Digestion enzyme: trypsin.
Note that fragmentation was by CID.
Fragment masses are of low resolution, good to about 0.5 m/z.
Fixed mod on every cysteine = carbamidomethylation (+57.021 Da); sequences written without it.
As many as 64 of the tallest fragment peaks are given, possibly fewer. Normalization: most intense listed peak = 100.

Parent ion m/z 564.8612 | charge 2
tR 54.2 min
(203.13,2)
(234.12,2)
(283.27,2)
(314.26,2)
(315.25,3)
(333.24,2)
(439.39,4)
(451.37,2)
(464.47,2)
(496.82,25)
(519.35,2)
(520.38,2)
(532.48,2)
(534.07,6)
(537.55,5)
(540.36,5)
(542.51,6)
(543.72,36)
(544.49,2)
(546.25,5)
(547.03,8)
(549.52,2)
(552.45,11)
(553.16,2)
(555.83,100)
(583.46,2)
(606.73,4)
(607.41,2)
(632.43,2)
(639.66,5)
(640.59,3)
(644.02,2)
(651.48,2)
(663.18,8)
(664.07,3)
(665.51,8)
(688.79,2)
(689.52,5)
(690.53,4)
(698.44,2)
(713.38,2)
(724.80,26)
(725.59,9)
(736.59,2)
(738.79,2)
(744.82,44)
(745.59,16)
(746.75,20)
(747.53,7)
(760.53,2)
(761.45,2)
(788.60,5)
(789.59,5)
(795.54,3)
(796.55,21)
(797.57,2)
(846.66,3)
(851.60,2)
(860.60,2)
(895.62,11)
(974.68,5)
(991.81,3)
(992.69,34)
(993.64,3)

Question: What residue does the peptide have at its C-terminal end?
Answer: K (lysine).

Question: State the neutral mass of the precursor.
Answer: 1127.708 Da [(m/z − 1.00728) × 2].

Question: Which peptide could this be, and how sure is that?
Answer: {"K[Label:13C(6)15N(2)]PVMLIGVGAK[Label:13C(6)15N(2)]": 0.99}

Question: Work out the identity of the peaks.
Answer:
- b2+, 234.12
- y3+, 283.27
- b3-H2O+, 315.25
- y5+, 439.39
- b4+, 464.47
- y10++, 496.82
- y6+, 552.45
- parent-H2O++, 555.83
- y7+, 665.51
- b6+, 690.53
- b7+, 747.53
- y8+, 796.55
- y8+ M+1, 797.57
- b8+, 846.66
- y9+, 895.62
- b10+, 974.68
- y10+, 992.69
- y10+ M+1, 993.64

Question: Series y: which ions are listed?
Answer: y3, y5, y6, y7, y8, y9 and y10.

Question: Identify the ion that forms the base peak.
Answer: m/z 555.83, ion parent-H2O++, the whole peptide after loss of water.